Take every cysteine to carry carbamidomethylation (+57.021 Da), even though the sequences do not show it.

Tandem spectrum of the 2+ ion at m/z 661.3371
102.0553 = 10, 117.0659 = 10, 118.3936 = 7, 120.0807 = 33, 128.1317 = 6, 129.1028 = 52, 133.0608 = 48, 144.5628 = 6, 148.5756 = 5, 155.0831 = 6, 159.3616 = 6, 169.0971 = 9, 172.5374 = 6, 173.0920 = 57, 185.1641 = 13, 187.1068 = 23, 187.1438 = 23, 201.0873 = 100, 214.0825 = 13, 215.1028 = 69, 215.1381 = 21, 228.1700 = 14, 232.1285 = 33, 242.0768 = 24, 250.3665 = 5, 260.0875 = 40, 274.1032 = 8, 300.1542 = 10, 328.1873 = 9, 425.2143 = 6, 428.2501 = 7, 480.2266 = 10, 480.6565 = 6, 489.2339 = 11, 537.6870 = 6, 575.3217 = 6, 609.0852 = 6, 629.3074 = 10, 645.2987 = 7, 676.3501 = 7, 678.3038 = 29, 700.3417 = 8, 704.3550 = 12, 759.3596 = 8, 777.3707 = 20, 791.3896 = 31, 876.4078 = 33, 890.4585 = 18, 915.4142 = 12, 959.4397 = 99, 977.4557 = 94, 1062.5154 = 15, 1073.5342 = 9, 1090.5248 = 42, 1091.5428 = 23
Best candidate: AEVKFEGDTLVN (prob. 0.99)
Mods: none | Molecular formula: C58H92N14O21 | Theoretical neutral mass: 1320.6561 Da | Precursor error: +2.6 ppm | Explained intensity: 62% | Cleavages seen: 9 of 11 | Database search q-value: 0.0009 | Protein: Green fluorescent protein (GFP, P42212) | Position in protein: 110-121 | Protein's organism: Aequorea victoria | Observed mass: 1320.660 Da | Stretches of unproven order: A1-E2, G7-D8
Fragment ions:
y1 +N 133.0608
y2 +V 232.1285
b2 +AE 201.0873
b3 +V 300.1542
b4 +K 428.2501
b5 +F 575.3217
b6 +E 704.3550
b8 +GD 876.4078
b9 +T 977.4557
b9++ 489.2339
b10 +L 1090.5248
y2-NH3 215.1028
y3-NH3 328.1873
b9-H2O 959.4397
b9-H2O++ 480.2266
a2 173.0920
internal TL-CO 187.1438
internal TL 215.1381
internal VK 228.1700
internal GDT 274.1032
E immonium 102.0553
F immonium 120.0807

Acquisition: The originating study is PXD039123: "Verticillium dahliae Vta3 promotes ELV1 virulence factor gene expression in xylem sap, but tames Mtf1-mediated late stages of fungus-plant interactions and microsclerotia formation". Sample organism: Verticillium dahliae JR2. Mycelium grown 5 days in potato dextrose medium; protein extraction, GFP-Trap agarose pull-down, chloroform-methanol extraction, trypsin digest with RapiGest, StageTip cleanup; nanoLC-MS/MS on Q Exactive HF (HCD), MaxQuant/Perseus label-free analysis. Cleaved with trypsin. MS/MS acquired on Q Exactive HF. Multiply charged fragments may be listed at their singly charged m/z, since the data were charge-deconvoluted.